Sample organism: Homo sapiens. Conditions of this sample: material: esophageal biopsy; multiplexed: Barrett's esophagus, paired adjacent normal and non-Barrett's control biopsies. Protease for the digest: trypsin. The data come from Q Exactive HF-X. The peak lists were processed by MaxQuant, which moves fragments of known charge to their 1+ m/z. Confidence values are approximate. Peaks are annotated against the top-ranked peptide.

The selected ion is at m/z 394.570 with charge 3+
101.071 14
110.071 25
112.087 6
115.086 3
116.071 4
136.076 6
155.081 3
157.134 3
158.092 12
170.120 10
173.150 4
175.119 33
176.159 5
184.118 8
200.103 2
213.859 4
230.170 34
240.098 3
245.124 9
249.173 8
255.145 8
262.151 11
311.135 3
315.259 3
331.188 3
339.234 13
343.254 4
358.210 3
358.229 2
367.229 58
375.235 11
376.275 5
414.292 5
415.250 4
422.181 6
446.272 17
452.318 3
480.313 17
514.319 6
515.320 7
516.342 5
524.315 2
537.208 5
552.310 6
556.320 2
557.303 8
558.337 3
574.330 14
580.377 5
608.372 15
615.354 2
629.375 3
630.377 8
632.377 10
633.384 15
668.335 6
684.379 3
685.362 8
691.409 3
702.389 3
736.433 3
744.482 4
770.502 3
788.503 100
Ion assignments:
101.071  immonium Q
110.071  immonium H
112.087  immonium R-NH3
158.092  y1-NH3
175.119  y1
184.118  b1 2+
200.103  internal QA
230.170  tag ion
245.124  y2-NH3
262.151  y2
339.234  a1
358.210  y3-NH3
367.229  b1
375.235  y3
446.272  y4
452.318  a2
480.313  b2
556.320  y5-H2O
557.303  y5-NH3
574.330  y5
580.377  a3
608.372  b3
684.379  y6-H2O
685.362  y6-NH3
702.389  y6
736.433  b4
Match: (+229.16)-HLQQALSR (99%)
Mods: a TMT 6/10/11-plex tag on the N-terminus
Theoretical neutral mass: 1180.6879 Da
Explained intensity: 54%
Cleavages seen: 7 of 7
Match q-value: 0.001
Measured neutral mass: 1180.688 Da